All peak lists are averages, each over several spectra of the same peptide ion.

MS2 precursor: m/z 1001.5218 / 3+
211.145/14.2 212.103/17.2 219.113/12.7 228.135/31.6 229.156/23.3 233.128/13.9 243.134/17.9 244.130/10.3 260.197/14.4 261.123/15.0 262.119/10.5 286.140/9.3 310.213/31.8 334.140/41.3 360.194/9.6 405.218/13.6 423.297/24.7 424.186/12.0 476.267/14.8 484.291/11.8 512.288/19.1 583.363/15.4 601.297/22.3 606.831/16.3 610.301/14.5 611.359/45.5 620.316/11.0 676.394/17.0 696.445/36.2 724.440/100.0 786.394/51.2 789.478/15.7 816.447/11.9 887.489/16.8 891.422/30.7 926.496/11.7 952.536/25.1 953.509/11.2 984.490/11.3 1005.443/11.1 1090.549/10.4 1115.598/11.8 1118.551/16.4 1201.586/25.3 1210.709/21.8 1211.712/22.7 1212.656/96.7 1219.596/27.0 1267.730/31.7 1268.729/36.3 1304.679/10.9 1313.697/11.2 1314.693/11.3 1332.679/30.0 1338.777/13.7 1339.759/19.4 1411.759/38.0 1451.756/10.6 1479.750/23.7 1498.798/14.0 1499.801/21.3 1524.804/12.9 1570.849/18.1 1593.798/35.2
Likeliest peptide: LEFTRENGGLTLFNPTPYYLTVTDLK
Probability correct: 0.90
Modified residues: none | Intensity explained: 25% | Residues whose order the peaks leave open: L1-E2, F3-F13, N14-P15, T21-V22, L25-K26
Assigned peaks: int. GGL 228.135, b2 243.134, y2 260.197, int. PYY 424.186, y4 476.267, b11-NH3 2+ 601.297, y10 2+ 606.831, y6 676.394, y7 789.478, y8 952.536, y9 1115.598, b11-NH3 1201.586, y10 1212.656, y11 1313.697, b23 2+ 1314.693, y13 1524.804

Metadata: Origin (species): Escherichia coli. The fragmentation method was HCD.